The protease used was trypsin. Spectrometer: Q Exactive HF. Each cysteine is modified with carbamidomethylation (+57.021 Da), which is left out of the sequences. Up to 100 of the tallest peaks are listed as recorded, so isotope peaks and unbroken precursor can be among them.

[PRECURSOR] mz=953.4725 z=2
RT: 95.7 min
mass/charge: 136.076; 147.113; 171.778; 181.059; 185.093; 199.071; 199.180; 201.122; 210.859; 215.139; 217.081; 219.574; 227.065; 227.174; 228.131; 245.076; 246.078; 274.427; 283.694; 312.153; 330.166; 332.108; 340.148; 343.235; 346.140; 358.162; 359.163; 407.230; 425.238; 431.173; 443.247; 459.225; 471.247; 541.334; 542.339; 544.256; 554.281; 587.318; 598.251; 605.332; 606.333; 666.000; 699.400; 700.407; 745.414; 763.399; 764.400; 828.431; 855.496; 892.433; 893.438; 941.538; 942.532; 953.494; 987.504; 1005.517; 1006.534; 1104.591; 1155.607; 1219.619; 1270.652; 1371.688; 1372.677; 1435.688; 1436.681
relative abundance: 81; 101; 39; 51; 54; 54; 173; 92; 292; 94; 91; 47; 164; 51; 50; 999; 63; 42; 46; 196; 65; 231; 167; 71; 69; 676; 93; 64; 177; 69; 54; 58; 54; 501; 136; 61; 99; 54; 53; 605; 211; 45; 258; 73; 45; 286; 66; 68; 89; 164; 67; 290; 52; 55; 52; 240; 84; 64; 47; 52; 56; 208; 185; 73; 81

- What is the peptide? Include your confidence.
  EDLITDDVLEGTPTM[Oxidation]LK, almost certain, 99%

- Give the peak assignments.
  [(147.113, "y(1)"), (199.180, "int. LI-CO"), (215.139, "int. IT"), (217.081, "a(2)"), (227.065, "b(2)-H2O"), (227.174, "int. LI"), (245.076, "b(2)"), (246.078, "b(2)+i"), (330.166, "a(3)"), (332.108, "int. TDD"), (340.148, "b(3)-H2O"), (343.235, "y(3)-CH4SO"), (346.140, "int. PTM[Oxidation]"), (358.162, "b(3)"), (359.163, "b(3)+i"), (407.230, "y(3)"), (431.173, "int. TDDV"), (443.247, "a(4)"), (459.225, "int. PTM[Oxidation]L"), (471.247, "b(4)"), (541.334, "y(5)-CH4SO"), (542.339, "y(5)-CH4SO+i"), (554.281, "b(5)-H2O"), (587.318, "y(5)-H2O"), (605.332, "y(5)"), (606.333, "y(5)+i"), (699.400, "y(7)-CH4SO"), (700.407, "y(7)-CH4SO+i"), (763.399, "y(7)"), (764.400, "y(7)+i"), (892.433, "y(8)"), (893.438, "y(8)+i"), (941.538, "y(9)-CH4SO"), (942.532, "y(9)-CH4SO+i"), (987.504, "y(9)-H2O"), (1005.517, "y(9)"), (1006.534, "y(9)+i"), (1104.591, "y(10)"), (1155.607, "y(11)-CH4SO"), (1219.619, "y(11)"), (1270.652, "y(12)-CH4SO"), (1371.688, "y(13)-CH4SO"), (1372.677, "y(13)-CH4SO+i"), (1435.688, "y(13)"), (1436.681, "y(13)+i")]

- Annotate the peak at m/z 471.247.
  m/z 471.247 is labelled b(4), which refers to the first 4 residues (EDLI), charge 1+.

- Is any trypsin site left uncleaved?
  Count: 0.

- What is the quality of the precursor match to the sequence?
  We calculate m/z 953.4717, so the error is +0.8 ppm.

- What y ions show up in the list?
  y1, y3, y5, y7, y8, y9, y10, y11 and y13.